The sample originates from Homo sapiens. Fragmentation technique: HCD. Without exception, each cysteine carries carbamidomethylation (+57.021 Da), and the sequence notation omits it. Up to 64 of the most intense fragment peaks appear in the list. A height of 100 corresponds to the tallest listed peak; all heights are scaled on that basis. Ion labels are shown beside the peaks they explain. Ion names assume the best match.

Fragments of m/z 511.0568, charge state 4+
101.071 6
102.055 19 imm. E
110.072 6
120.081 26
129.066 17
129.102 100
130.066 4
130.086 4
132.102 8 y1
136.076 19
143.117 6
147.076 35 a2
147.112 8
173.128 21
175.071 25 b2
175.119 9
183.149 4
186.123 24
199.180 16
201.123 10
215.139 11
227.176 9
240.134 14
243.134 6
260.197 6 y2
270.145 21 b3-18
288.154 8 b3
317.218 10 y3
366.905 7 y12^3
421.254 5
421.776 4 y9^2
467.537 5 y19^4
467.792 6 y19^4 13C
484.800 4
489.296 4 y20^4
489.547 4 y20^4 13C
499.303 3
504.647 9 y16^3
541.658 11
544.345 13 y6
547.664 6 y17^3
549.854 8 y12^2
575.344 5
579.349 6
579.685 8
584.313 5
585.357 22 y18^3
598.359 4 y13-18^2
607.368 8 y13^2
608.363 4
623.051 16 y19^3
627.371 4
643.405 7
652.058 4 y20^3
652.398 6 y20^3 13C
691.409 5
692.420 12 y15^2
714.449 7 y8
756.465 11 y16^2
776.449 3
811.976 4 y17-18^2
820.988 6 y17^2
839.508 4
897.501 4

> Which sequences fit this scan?
SSLLEKGLDGAKKAVGGLGKL - 99%